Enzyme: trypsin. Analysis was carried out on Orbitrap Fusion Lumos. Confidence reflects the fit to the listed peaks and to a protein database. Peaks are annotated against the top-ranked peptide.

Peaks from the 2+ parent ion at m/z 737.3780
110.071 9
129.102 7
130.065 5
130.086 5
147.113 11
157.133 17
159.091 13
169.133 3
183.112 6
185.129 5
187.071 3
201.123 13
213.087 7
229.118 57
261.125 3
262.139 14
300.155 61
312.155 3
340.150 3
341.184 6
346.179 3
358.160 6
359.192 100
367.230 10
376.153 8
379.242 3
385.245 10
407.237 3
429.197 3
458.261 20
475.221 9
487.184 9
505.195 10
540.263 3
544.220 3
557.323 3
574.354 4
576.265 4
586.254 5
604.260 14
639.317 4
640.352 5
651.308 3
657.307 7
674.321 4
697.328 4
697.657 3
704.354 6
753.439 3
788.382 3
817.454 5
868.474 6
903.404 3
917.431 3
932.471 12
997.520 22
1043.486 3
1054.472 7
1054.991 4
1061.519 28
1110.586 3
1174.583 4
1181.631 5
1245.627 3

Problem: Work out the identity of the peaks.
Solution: [(359.19, "y3"), (300.16, "b3"), (229.12, "b2"), (1061.52, "y9"), (997.52, "y9-CH4SO"), (458.26, "y4"), (157.13, "int AI-CO"), (262.14, "y2"), (201.12, "a2"), (932.47, "y8"), (147.11, "y1"), (505.20, "int EDLM[Oxidation]"), (475.22, "int DLM[Oxidation]V"), (376.15, "int DLM[Oxidation]"), (213.09, "int PD"), (657.31, "b6"), (129.10, "y1-H2O"), (358.16, "int IED"), (868.47, "y8-CH4SO"), (704.35, "y6"), (341.18, "y3-H2O"), (130.09, "y1-NH3"), (817.45, "y7"), (185.13, "int AI"), (1181.63, "y11-CH4SO"), (1174.58, "y10"), (429.20, "int DAIE"), (917.43, "b8"), (346.18, "int M[Oxidation]VV"), (261.13, "int LM[Oxidation]"), (1245.63, "y11"), (557.32, "y5"), (312.16, "int VPD"), (340.15, "int IED-H2O"), (187.07, "int DA")]

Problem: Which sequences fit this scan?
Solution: LDAIEDLM[Oxidation]VVPDK
Confidence: 99%

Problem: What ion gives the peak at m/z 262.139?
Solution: The ion y2 gives the peak at m/z 262.139; it corresponds to the last 2 residues (DK), charge 1+.

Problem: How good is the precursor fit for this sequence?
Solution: Error in ppm: -1.2 (calculated m/z 737.3789).

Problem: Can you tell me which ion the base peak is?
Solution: m/z 359.192: y3, the last 3 residues (PDK), charge 1+.